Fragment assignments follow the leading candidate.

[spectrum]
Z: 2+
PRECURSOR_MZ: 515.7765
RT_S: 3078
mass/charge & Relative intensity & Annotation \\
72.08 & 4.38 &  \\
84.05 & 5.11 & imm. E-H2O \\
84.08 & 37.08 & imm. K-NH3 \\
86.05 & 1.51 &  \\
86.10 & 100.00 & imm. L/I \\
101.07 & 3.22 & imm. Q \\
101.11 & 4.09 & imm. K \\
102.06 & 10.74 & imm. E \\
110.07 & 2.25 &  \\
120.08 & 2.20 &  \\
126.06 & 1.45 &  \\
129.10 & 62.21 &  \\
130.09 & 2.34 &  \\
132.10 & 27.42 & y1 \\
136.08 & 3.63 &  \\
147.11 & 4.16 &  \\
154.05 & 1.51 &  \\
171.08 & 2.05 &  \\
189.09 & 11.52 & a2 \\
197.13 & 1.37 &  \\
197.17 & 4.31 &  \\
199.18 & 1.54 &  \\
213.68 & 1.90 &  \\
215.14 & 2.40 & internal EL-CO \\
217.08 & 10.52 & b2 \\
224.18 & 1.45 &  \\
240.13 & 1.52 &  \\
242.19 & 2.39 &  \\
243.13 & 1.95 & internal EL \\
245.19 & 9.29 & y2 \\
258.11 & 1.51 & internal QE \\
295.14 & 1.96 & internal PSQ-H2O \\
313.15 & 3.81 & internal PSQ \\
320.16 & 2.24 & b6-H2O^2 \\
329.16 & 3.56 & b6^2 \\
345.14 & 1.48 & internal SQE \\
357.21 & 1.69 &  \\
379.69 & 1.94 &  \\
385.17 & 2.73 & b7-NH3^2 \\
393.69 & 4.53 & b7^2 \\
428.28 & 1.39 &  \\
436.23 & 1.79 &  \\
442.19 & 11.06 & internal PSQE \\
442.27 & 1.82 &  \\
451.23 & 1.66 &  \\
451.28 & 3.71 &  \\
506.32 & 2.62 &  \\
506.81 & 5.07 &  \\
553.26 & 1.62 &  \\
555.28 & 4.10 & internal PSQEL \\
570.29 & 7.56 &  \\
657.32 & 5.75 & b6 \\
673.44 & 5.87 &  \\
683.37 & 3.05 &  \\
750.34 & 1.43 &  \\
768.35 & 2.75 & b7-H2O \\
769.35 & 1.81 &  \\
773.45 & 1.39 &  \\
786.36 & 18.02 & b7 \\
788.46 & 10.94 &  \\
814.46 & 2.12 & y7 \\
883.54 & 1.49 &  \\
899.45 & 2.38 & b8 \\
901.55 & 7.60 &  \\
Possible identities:
1) SEKPSQELL (highly likely)
Molecular formula: C44H75N11O17; Intensity explained: 64%; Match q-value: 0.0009; From protein: A-kinase anchor protein 9 (AKAP9, Q99996); Protein positions: 3114-3122; Measured neutral mass: 1029.538 Da; Residues the ladder does not order: S1-E2, K3-Q6

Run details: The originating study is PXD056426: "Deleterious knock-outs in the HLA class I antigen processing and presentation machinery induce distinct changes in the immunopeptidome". Organism of origin: Homo sapiens. Recorded for this sample: strain: HAP1; material: cultured cells; extract: HLA class I immunopeptides (W6/32 immunoprecipitation). Data were acquired on peptides that had not been treated with a protease. Instrument used: Q Exactive HF. Fragmentation used: HCD.